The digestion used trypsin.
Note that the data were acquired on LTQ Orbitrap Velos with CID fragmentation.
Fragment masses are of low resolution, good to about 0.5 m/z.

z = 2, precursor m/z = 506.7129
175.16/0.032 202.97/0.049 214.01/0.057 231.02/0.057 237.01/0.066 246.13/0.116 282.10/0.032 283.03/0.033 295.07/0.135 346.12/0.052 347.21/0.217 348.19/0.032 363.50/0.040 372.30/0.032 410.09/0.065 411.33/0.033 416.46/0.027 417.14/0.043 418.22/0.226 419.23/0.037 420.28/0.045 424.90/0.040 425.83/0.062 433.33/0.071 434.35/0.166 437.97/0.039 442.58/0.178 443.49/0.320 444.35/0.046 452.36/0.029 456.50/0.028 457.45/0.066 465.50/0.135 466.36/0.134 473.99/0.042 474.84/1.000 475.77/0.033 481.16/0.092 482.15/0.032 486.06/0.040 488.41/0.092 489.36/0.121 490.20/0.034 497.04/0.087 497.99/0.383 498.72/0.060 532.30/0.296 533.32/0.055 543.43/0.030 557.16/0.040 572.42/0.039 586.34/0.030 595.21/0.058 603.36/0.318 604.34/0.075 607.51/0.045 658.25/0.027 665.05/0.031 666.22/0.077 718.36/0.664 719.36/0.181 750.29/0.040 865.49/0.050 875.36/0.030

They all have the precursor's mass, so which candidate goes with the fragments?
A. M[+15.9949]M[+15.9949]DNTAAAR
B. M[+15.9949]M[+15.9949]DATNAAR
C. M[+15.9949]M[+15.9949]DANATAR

Answer: C (M[+15.9949]M[+15.9949]DANATAR). The matched b and y ions number 9 for A, 10 for B and 14 for C.

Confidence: 99%
What each peak is:
* 175.16 = y1
* 246.13 = y2
* 347.21 = y3
* 418.22 = y4
* 532.30 = y5
* 603.36 = y6
* 718.36 = y7
* 295.07 = b2
* 410.09 = b3
* 481.16 = b4
* 595.21 = b5
* 666.22 = b6
* 586.34 = y6-NH3
* 750.29 = b7-NH3
* 497.99 = p-H2O++
* 419.23 = y4 isotope
* 482.15 = b4 isotope
* 533.32 = y5 isotope
* 604.34 = y6 isotope
* 719.36 = y7 isotope